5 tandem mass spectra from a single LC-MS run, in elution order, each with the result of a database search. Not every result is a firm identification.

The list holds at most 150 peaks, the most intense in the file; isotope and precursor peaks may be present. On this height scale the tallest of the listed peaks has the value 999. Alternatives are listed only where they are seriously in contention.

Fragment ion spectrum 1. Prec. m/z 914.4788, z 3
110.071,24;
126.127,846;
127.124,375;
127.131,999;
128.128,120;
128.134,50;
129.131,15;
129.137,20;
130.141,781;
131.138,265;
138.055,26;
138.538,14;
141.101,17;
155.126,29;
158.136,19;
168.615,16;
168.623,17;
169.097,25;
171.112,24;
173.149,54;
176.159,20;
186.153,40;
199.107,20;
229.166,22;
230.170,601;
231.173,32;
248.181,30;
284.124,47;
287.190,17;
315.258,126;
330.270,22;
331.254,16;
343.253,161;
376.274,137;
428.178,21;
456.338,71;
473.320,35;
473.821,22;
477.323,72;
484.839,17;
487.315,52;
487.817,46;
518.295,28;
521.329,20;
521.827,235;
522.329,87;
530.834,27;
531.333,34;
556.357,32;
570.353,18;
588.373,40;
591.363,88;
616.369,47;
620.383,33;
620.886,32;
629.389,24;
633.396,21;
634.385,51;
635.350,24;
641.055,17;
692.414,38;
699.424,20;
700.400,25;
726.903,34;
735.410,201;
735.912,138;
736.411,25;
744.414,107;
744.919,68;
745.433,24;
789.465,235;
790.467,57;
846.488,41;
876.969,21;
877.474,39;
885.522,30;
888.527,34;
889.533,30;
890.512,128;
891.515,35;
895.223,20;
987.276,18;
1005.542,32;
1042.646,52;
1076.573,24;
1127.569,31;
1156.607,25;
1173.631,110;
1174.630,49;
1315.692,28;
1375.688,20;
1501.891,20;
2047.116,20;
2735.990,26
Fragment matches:
126.127	reporter ion
127.124	reporter ion
127.131	reporter ion
128.128	reporter ion
128.134	reporter ion
129.131	reporter ion
129.137	reporter ion
130.141	reporter ion
131.138	reporter ion
141.101	int. PA-CO
169.097	int. PA
171.112	int. TP-CO
199.107	int. TP
230.170	intact tag
231.173	intact tag M+1
284.124	int. DPA
315.258	a1
343.253	b1
376.274	y1
428.178	int. PQSD
456.338	b2
477.323	y2
487.315	b4++
487.817	b4++ M+1
518.295	int. C(+57.02)K(+229.16)
521.827	b5-H3PO4++
522.329	b5-H3PO4++ M+1
570.353	b6-H3PO4++
588.373	a3
591.363	y3
616.369	b3
634.385	b7-H3PO4++
692.414	y4
735.410	b9-H3PO4++
735.912	b9-H3PO4++ M+1
736.411	b9-H3PO4++ M+2
789.465	y5
790.467	y5 M+1
876.969	b12-H3PO4++
877.474	b12-H3PO4++ M+1
890.512	y6
891.515	y6 M+1
1005.542	y7
1042.646	b5-H3PO4
1076.573	y8
1156.607	y9-NH3
1173.631	y9
1174.630	y9 M+1
1375.688	y11
First choice: (+229.16)-ILC(+57.02)K(+229.16)S(+79.97)PQSDPADTPTNTK(+229.16) via the M+1 peak [99%]
Mods: a TMT 6/10/11-plex tag on the N-terminus, carbamidomethylation on C3, a TMT 6/10/11-plex tag on K4, phosphorylation on S5 and a TMT 6/10/11-plex tag on K18
Matched intensity: 84%
Protein: Proliferation marker protein Ki-67 (MKI67, P46013)
Residues the ladder does not order: S5-Q7, S8-D9

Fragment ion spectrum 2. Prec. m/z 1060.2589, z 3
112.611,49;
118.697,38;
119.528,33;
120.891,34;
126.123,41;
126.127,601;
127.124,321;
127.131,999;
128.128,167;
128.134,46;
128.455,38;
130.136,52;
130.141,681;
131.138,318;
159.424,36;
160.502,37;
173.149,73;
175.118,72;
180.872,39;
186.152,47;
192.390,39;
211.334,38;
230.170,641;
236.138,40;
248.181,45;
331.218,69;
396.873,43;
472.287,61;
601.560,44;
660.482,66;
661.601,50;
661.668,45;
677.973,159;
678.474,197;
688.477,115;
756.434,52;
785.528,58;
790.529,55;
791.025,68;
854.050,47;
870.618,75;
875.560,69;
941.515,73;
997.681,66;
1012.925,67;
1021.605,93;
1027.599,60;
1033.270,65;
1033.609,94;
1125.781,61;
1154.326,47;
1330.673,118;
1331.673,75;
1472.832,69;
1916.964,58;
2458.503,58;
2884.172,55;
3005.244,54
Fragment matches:
126.123	reporter ion
126.127	reporter ion
127.124	reporter ion
127.131	reporter ion
128.128	reporter ion
128.134	reporter ion
130.136	reporter ion
130.141	reporter ion
131.138	reporter ion
175.118	y1
230.170	intact tag
331.218	b1
472.287	y4
660.482	a2
677.973	b6++
678.474	b6++ M+1
688.477	b2
756.434	y7
785.528	b3
790.529	b8++
791.025	b8++ M+1
875.560	b10-H3PO4++
941.515	y9
997.681	b5
1330.673	y12
1331.673	y12 M+1
First choice: (+229.16)-TK(+229.16)PIVK(+229.16)PQTS(+79.97)PEYGQGINPISR via the M+1 peak [95%]; else (+229.16)-TK(+229.16)PIVK(+229.16)PQT(+79.97)SPEYGQGINPISR via the M+1 peak [5%]
Mods: a TMT 6/10/11-plex tag on the N-terminus, a TMT 6/10/11-plex tag on K2, a TMT 6/10/11-plex tag on K6 and phosphorylation on S10
Matched intensity: 76%
Protein: Double-stranded RNA-binding protein Staufen homolog 1 (STAU1, O95793)
Residues the ladder does not order: I4-V5, P7-Q8, T9-S10, P11-Y13, G14-Q15, G16-N18, P19-S21

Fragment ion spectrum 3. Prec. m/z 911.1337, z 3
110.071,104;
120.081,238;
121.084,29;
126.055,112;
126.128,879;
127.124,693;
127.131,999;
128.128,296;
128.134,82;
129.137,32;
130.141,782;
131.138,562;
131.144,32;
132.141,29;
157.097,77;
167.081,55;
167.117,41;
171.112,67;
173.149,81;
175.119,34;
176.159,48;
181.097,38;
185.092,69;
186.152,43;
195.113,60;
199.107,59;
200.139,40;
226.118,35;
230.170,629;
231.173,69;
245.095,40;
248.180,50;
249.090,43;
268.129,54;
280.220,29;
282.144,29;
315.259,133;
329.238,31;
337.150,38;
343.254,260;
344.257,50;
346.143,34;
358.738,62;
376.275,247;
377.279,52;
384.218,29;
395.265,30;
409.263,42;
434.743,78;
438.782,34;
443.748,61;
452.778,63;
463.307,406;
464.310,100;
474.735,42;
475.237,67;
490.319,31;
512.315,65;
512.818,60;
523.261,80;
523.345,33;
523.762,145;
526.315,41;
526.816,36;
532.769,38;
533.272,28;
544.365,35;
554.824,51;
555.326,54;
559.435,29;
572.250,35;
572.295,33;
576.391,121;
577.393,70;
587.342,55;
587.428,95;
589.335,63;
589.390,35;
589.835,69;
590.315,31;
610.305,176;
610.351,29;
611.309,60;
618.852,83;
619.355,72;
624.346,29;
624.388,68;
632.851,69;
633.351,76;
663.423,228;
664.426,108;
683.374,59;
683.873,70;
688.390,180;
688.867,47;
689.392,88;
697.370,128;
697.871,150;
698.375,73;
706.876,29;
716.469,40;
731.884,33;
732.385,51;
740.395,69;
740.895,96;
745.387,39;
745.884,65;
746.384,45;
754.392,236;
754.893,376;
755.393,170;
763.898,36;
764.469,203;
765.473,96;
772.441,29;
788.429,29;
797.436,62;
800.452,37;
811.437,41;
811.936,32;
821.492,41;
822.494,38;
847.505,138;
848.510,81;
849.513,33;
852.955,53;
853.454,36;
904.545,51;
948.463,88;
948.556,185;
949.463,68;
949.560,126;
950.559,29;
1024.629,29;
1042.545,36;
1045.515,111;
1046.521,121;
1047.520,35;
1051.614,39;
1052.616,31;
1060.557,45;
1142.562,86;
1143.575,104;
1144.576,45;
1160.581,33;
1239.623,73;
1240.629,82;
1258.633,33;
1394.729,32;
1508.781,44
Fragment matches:
120.081	Imm-F
121.084	Imm-F M+1
126.128	reporter ion
127.124	reporter ion
127.131	reporter ion
128.128	reporter ion
128.134	reporter ion
129.137	reporter ion
130.141	reporter ion
131.138	reporter ion
131.144	reporter ion
132.141	reporter ion M+1
230.170	intact tag
231.173	intact tag M+1
358.738	b2++
376.275	y1
377.279	y1 M+1
409.263	b3++
452.778	b4++
463.307	y2
464.310	y2 M+1
526.315	b5++
526.816	b5++ M+1
554.824	b6++
555.326	b6++ M+1
559.435	a1
576.391	y3
577.393	y3 M+1
587.428	b1
589.335	b7-H3PO4++
589.835	b7-H3PO4++ M+1
632.851	b8-H3PO4++
633.351	b8-H3PO4++ M+1
663.423	y4
664.426	y4 M+1
697.370	b9-H3PO4++
697.871	b9-H3PO4++ M+1
698.375	b9-H3PO4++ M+2
716.469	b2
754.392	b10-H3PO4++
754.893	b10-H3PO4++ M+1
755.393	b10-H3PO4++ M+2
764.469	y5
765.473	y5 M+1
847.505	y6-CH4SO
848.510	y6-CH4SO M+1
849.513	y6-CH4SO M+2
904.545	b4
948.556	y7-CH4SO
949.560	y7-CH4SO M+1
950.559	y7-CH4SO M+2
1051.614	b5
1052.616	b5 M+1
First choice: (+229.16)-K(+229.16)ETSFGS(+79.97)SENITM(+15.99)TSLSK(+229.16) via the M+1 peak [75%]; else (+229.16)-K(+229.16)ETSFGS(+79.97)SEN(+0.98)ITM(+15.99)TSLSK(+229.16) [10%]; else (+229.16)-K(+229.16)ETSFGSS(+79.97)ENITM(+15.99)TSLSK(+229.16) via the M+1 peak [10%]
Protein: Synergin gamma (SYNRG, Q9UMZ2)

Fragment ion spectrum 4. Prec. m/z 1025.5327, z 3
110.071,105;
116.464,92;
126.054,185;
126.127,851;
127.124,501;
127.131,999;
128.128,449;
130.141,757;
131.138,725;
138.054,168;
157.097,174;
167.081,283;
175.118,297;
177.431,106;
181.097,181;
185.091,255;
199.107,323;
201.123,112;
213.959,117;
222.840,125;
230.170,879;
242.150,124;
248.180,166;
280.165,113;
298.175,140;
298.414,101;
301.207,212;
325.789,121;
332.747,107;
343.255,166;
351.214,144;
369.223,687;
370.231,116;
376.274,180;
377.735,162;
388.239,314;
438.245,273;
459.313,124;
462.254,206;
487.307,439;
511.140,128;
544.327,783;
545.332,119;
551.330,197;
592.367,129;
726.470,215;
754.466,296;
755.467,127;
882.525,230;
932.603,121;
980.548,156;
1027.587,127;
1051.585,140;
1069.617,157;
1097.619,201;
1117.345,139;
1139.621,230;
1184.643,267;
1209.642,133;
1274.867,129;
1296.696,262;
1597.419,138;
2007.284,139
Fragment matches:
126.127	reporter ion
127.124	reporter ion
127.131	reporter ion
128.128	reporter ion
130.141	reporter ion
131.138	reporter ion
157.097	int. VG
167.081	int. SP-H2O
175.118	y1
181.097	int. PT-H2O
185.091	int. SP
199.107	int. PT
201.123	int. SI
230.170	intact tag
242.150	int. LQ
280.165	int. PSI-H2O
298.175	int. PSI
301.207	b1
351.214	y3-H2O
369.223	y3
388.239	b2
438.245	y4-H3PO4
459.313	a3
487.307	b3
544.327	b4
545.332	b4 M+1
551.330	y5-H3PO4
726.470	a6
754.466	b6
755.467	b6 M+1
882.525	b7
980.548	y9-H3PO4
1051.585	y10-H3PO4
1069.617	a10
1097.619	b10
1184.643	b11
1296.696	y13-H3PO4
First choice: (+229.16)-ASVGPLQSGASPTPSISASASTLQLS(+79.97)PPR via the M+1 peak [99%]
Mods: a TMT 6/10/11-plex tag on the N-terminus and phosphorylation on S26
Matched intensity: 77%
Protein: Zinc finger protein 280D (ZNF280D, Q6N043)
Residues the ladder does not order: P5-L6, S8-A10, P12-S26

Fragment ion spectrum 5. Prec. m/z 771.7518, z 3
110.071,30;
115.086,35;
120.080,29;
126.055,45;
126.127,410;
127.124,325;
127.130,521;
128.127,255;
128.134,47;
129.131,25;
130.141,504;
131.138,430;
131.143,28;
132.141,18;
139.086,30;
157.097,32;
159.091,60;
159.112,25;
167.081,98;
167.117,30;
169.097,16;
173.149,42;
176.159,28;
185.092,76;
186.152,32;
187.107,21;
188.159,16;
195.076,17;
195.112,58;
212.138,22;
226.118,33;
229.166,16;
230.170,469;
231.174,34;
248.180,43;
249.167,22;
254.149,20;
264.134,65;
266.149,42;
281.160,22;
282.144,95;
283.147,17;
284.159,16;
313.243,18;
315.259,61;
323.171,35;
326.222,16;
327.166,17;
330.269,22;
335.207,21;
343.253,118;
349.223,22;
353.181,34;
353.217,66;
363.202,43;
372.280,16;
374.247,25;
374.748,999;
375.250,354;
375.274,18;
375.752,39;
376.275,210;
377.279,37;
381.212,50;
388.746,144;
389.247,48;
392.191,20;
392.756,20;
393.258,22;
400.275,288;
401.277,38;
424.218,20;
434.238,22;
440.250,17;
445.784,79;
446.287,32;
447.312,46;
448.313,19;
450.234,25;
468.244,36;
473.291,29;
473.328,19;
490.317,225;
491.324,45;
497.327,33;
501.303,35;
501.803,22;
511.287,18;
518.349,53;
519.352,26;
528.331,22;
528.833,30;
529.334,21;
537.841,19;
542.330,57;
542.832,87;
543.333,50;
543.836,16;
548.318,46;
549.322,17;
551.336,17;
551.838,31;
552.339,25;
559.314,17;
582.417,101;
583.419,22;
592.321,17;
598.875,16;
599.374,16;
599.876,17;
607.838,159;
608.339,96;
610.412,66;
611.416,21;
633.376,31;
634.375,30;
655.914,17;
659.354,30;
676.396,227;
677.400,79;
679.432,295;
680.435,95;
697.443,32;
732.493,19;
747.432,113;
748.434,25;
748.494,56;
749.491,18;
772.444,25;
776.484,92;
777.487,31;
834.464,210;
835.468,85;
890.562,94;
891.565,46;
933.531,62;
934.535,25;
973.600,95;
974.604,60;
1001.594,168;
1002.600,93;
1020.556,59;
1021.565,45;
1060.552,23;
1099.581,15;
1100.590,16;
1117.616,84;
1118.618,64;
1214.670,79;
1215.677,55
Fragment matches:
126.127	reporter ion
127.124	reporter ion
127.130	reporter ion
128.127	reporter ion
128.134	reporter ion
129.131	reporter ion
130.141	reporter ion
131.138	reporter ion
131.143	reporter ion
132.141	reporter ion M+1
159.091	Imm-W
230.170	intact tag
231.174	intact tag M+1
264.134	int. PPS-H2O
266.149	int. PSV-H2O
282.144	int. PPS
283.147	int. PPS M+1
284.159	int. PSV
315.259	a1
323.171	int. PPQ
343.253	b1
372.280	a2
376.275	y1
377.279	y1 M+1
381.212	int. PPSV
400.275	b2
401.277	b2 M+1
468.244	int. PPSVS
473.291	y2-NH3
490.317	y2
491.324	y2 M+1
497.327	b3
559.314	y8++
582.417	a4
583.419	a4 M+1
607.838	y9++
608.339	y9++ M+1
610.412	b4
611.416	b4 M+1
676.396	y3
677.400	y3 M+1
679.432	b5-H3PO4
680.435	b5-H3PO4 M+1
747.432	y4
748.434	y4 M+1
776.484	b6-H3PO4
777.487	b6-H3PO4 M+1
834.464	y5
835.468	y5 M+1
933.531	y6
934.535	y6 M+1
1001.594	b8-H3PO4
1002.600	b8-H3PO4 M+1
1020.556	y7
1021.565	y7 M+1
1099.581	b8
1100.590	y8-NH3
1117.616	y8
1118.618	y8 M+1
1214.670	y9
1215.677	y9 M+1
First choice: (+229.16)-LGPIS(+79.97)PPQPPSVSAWNK(+229.16) [99%]
Mods: a TMT 6/10/11-plex tag on the N-terminus, phosphorylation on S5 and a TMT 6/10/11-plex tag on K17
Matched intensity: 62%
Protein: Protein PRRC2C (PRRC2C, Q9Y520)
Residues the ladder does not order: S5-Q8

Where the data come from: The sample comes from Homo sapiens. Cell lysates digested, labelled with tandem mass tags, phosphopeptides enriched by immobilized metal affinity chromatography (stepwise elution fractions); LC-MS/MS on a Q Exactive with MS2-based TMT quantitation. The proteins had been digested by trypsin. Instrument used: Q Exactive.